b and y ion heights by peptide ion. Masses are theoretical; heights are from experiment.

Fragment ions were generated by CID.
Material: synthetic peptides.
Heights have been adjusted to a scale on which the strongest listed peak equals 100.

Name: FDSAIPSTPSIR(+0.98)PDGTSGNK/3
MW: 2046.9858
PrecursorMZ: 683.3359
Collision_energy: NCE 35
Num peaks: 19
350.135 23 b3
388.183 3 y8(2+)
421.172 15 b4
506.257 5 y5
523.267 1 y10(2+)
534.256 29 b5
563.278 1 y6
615.310 6 y12(2+)
631.309 1 b6
637.325 1 b12(2+)
665.833 18 y13(2+)
757.876 100 y15(2+)
775.358 12 y8
814.418 1 y16(2+)
819.388 2 b8
893.453 1 y18(2+)
894.426 1 b18(2+)
932.443 2 y9
1116.557 1 b11

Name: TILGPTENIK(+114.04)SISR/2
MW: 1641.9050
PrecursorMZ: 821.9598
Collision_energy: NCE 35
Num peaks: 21
262.151 3 y2
328.223 2 b3
375.235 2 y3
385.245 2 b4
462.267 16 y4
629.841 25 y10(2+)
658.352 54 y11(2+)
704.405 15 y5
712.388 1 b7
714.894 100 y12(2+)
771.436 3 y13(2+)
931.532 12 y7
939.515 3 b9
1060.575 6 y8
1161.622 2 y9
1181.652 5 b10
1258.675 15 y10
1315.696 15 y11
1381.769 2 b12
1428.781 4 y12
1468.801 1 b13

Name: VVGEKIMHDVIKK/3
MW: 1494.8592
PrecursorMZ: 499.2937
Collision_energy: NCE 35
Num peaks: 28
147.113 2 y1
199.144 11 b2
244.184 2 y4(2+)
257.155 1 b5(2+)
275.208 1 y2
313.697 1 b6(2+)
370.227 2 y6(2+)
385.208 5 b4
388.292 1 y3
435.747 2 y7(2+)
447.747 5 b8(2+)
487.360 25 y4
492.289 2 y8(2+)
505.260 2 b9(2+)
513.303 6 b5
554.795 5 b10(2+)
556.336 10 y9(2+)
602.387 8 y5
611.337 12 b11(2+)
620.858 4 y10(2+)
626.387 11 b6
649.368 100 y11(2+)
675.384 20 b12(2+)
698.903 28 y12(2+)
739.446 4 y6
757.428 1 b7
870.487 4 y7
1221.666 1 b11

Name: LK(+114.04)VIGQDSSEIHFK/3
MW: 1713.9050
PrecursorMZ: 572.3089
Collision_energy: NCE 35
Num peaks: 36
178.618 3 b2(2+)
216.124 2 y3(2+)
228.152 3 b3(2+)
272.666 2 y4(2+)
294.181 29 y2
313.205 5 b5(2+)
337.187 3 y5(2+)
356.229 38 b2
377.235 8 b6(2+)
380.703 10 y6(2+)
424.219 36 y7(2+)
431.240 21 y3
434.748 14 b7(2+)
455.298 61 b3
478.264 14 b8(2+)
481.733 12 y8(2+)
521.780 18 b9(2+)
544.324 47 y4
545.762 22 y9(2+)
586.301 5 b10(2+)
625.403 14 b5
630.815 30 y11(2+)
642.843 13 b11(2+)
673.367 20 y5
680.349 79 y12(2+)
711.373 100 b12(2+)
753.462 28 b6
760.399 54 y6
784.907 20 b13(2+)
801.418 24 y13(2+)
847.431 22 y7
868.489 21 b7
955.521 3 b8
962.458 18 y8
1147.538 4 y10
1171.595 3 b10

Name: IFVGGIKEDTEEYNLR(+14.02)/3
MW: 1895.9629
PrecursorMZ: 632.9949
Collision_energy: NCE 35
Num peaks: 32
261.160 15 b2
302.219 2 y2
354.687 1 y5(2+)
360.228 5 b3
416.262 6 y3
417.250 3 b4
419.209 1 y6(2+)
469.733 2 y7(2+)
474.271 3 b5
480.263 2 b9(2+)
527.246 3 y8(2+)
530.787 3 b10(2+)
579.325 13 y4
587.355 5 b6
591.767 3 y9(2+)
595.309 8 b11(2+)
655.815 3 y10(2+)
659.830 12 b12(2+)
708.367 9 y5
712.357 2 y11(2+)
715.450 2 b7
741.362 16 b13(2+)
769.378 39 y13(2+)
798.383 3 b14(2+)
818.912 100 y14(2+)
837.410 4 y6
854.925 3 b15(2+)
892.447 9 y15(2+)
938.458 1 y7
959.520 3 b9
1060.567 2 b10
1189.610 1 b11

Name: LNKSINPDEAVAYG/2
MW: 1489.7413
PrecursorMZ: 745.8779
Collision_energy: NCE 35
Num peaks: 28
228.134 1 b2
239.103 15 y2
310.140 11 y3
356.229 4 b3
409.208 4 y4
443.261 5 b4
480.245 4 y5
506.259 2 b9(2+)
541.777 5 b10(2+)
556.345 20 b5
591.312 7 b11(2+)
609.288 9 y6
626.830 35 b12(2+)
670.388 100 b6
689.336 5 y13(2+)
708.362 99 b13(2+)
724.315 4 y7
767.441 2 b7
821.368 69 y8
882.468 8 b8
935.411 20 y9
1011.511 12 b9
1048.495 2 y10
1082.548 13 b10
1135.527 4 y11
1181.616 54 b11
1252.653 56 b12
1263.622 3 y12

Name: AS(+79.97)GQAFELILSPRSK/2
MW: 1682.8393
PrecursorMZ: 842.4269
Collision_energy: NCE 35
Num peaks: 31
296.064 1 b3
390.246 1 y3
400.753 4 y7(2+)
424.123 3 b4
457.295 2 y8(2+)
487.299 53 y4
495.160 4 b5
521.816 1 y9(2+)
574.331 88 y5
595.351 10 y10(2+)
630.869 11 y11(2+)
642.228 7 b6
687.415 47 y6
694.898 14 y12(2+)
723.409 100 y13(2+)
725.858 11 b13(2+)
771.271 27 b7
800.499 42 y7
806.908 16 y14(2+)
884.355 2 b8
913.583 22 y8
997.439 6 b9
1042.625 14 y9
1110.523 8 b10
1189.694 12 y10
1197.555 7 b11
1260.731 8 y11
1294.608 1 b12
1445.811 1 y13
1450.709 1 b13
1537.741 4 b14

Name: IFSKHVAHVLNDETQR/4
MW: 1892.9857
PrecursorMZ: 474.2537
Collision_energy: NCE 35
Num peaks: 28
175.119 4 y1
202.616 6 y3(2+)
261.160 6 b2
303.178 20 y2
307.176 2 b5(2+)
324.651 4 y5(2+)
378.226 22 b10(3+)
381.672 8 y6(2+)
404.225 98 y3
416.240 36 b11(3+)
438.215 2 y7(2+)
454.582 88 b12(3+)
460.759 20 b8(2+)
497.597 100 b13(3+)
510.293 26 b9(2+)
516.274 10 y13(3+)
531.279 16 b14(3+)
533.268 16 y4
545.285 20 y14(3+)
566.835 40 b10(2+)
594.308 16 y15(3+)
623.856 30 b11(2+)
641.331 2 y11(2+)
648.295 6 y5
681.370 80 b12(2+)
709.860 2 y12(2+)
745.891 20 b13(2+)
762.338 12 y6

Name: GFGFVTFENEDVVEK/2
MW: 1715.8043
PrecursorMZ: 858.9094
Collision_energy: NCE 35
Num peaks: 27
262.119 2 b3
276.155 3 y2
375.224 10 y3
409.187 7 b4
474.292 4 y4
481.227 1 y8(2+)
508.255 16 b5
589.319 7 y5
605.285 2 y10(2+)
609.303 10 b6
654.820 2 y11(2+)
718.362 6 y6
728.354 6 y12(2+)
756.372 12 b7
832.405 24 y7
885.414 4 b8
961.447 38 y8
999.457 2 b9
1108.516 50 y9
1128.500 3 b10
1209.563 100 y10
1243.527 4 b11
1308.632 36 y11
1342.595 11 b12
1441.663 8 b13
1512.722 2 y13
1570.706 6 b14

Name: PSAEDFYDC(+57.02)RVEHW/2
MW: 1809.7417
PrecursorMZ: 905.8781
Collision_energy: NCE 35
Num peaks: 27
342.156 7 y2
385.172 5 b4
471.199 2 y3
500.199 15 b5
501.217 4 y7(2+)
570.267 2 y4
647.267 4 b6
656.282 5 y9(2+)
713.796 5 y10(2+)
726.368 4 y5
735.304 5 b12(2+)
778.317 4 y11(2+)
803.833 100 b13(2+)
810.330 4 b7
813.836 24 y12(2+)
857.352 11 y13(2+)
886.399 34 y6
925.357 21 b8
1001.426 13 y7
1085.388 1 b9
1164.489 13 y8
1241.489 5 b10
1311.557 23 y9
1340.558 7 b11
1426.584 7 y10
1469.600 23 b12
1555.627 2 y11

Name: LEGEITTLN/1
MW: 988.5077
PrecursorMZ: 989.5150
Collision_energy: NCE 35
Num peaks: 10
300.155 3 b3
429.198 9 b4
448.240 13 y4
542.282 12 b5
561.324 7 y5
643.330 15 b6
690.367 4 y6
744.377 46 b7
747.388 5 y7
857.461 100 b8